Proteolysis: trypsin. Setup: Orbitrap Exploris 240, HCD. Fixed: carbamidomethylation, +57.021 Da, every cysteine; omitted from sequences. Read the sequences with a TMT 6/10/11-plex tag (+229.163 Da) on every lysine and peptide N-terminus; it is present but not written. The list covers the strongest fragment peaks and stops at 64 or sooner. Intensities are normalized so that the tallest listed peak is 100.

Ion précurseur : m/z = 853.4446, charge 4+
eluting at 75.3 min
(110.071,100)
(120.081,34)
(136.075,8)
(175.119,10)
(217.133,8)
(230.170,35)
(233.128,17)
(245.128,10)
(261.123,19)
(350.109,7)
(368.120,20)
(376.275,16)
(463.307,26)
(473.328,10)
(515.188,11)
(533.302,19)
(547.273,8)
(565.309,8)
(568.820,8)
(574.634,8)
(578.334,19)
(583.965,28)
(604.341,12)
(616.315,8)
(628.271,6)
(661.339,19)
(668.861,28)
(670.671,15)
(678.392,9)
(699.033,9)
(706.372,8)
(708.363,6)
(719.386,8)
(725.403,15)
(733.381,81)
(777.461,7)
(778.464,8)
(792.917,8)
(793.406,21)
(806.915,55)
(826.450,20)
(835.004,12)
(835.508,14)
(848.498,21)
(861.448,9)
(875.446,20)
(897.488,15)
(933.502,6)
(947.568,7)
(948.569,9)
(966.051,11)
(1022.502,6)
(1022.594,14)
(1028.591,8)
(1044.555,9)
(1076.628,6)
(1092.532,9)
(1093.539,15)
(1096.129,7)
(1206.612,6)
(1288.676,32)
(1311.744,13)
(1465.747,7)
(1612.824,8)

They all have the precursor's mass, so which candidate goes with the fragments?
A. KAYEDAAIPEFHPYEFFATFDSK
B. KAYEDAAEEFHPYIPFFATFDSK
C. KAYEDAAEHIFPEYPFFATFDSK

The peptide is KAYEDAAEEFHPYIPFFATFDSK (B). Counting the matched b and y ions gives 10 for A, 21 for B and 13 for C.

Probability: 0.99
Marked peaks:
110.071,H immonium
733.381,b9^2
806.915,b10^2
230.170,cleaved tag
120.081,F immonium
1288.676,y9
668.861,b8^2
583.965,b11^3
463.307,y2
826.450,y5
875.446,b11^2
261.123,internal PY
578.334,y3
533.302,b5^2
233.128,internal PY-28
376.275,y1
897.488,y6
670.671,b13^3
725.403,y4
1093.539,y16-18^2
604.341,b7^2
245.128,internal PF
1044.555,y7
136.075,Y immonium
217.133,internal PF-28
568.820,b6^2
616.315,b12^3
1612.824,b10
1465.747,b9
708.363,b14^3